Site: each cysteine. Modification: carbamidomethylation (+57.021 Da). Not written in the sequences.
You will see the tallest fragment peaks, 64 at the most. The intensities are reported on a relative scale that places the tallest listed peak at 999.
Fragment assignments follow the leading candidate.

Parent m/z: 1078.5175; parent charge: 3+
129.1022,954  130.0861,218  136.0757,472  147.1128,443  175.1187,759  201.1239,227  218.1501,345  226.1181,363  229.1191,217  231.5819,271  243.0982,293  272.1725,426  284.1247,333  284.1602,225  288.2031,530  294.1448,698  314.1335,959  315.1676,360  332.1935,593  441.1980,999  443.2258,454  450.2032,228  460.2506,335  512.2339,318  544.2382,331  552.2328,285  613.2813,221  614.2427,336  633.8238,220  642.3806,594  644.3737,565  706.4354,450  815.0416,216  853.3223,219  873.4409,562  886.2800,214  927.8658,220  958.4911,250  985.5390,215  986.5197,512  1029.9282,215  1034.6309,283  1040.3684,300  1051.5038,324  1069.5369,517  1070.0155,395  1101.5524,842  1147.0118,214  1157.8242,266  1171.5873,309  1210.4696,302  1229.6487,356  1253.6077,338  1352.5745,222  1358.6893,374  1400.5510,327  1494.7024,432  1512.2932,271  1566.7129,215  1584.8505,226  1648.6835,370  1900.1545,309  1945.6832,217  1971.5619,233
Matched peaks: y1-H2O+ 129.1022 | y1-NH3+ 130.0861 | y1+ 147.1128 | y2-NH3+ 201.1239 | y2+ 218.1501 | y3-NH3+ 315.1676 | y3+ 332.1935 | b4-NH3+ 441.1980 | y4-NH3+ 443.2258 | y4+ 460.2506 | b5-NH3+ 512.2339 | b6-NH3+ 613.2813 | y6+ 644.3737 | y8+ 873.4409 | y17++ 958.4911 | y9+ 986.5197 | y10+ 1101.5524 | y11+ 1229.6487 | y12+ 1358.6893 | y14+ 1584.8505
Peptide candidates:
1) QTVEATNSMNKNESDLIEKDLNDALQNAK - highly likely, 90%
Chemical formula: C132H221N39O53S; Precursor mass error: -6.5 ppm; Explained intensity: 38%; Bonds covered: 12 of 28; Protein: Nesprin-1 (SYNE1, Q8NF91); Residues: 1889-1917; Protein's organism: Homo sapiens; Residues whose order the peaks leave open: Q1-N12, E13-D15, N22-D23, A24-L25

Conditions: Sample origin: Homo sapiens. Recorded for this sample: clinical group: histologically normal; time: adult; material: natural killer cells; extract: basic reversed-phase peptide fractionation; method: basic reversed-phase fractionation, LTQ Orbitrap Elite; fraction: 24. Protease for the digest: trypsin. Ions fragmented via HCD.